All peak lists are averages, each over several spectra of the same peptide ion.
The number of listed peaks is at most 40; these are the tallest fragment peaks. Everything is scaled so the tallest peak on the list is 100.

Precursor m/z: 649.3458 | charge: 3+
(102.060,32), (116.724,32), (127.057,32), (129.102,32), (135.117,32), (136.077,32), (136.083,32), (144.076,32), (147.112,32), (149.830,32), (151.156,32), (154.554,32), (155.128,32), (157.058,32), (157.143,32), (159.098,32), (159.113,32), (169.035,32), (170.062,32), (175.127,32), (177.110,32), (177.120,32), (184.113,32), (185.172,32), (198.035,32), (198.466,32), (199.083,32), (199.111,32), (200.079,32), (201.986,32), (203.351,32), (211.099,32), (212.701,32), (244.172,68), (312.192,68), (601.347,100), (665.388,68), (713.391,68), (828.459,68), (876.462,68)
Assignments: y1-H2O at 129.102, imm(Y) at 136.077, y1 at 147.112, y2 at 244.172, b6 at 713.391, y7 at 828.459, b7 at 876.462
What it could be:
1. TNIIRDYLEDINEIPK [90%]
Residues the ladder does not order: T1-D6, L8-E9, D10-I14

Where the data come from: Biological source: Zea mays. Fragmentation method: CID.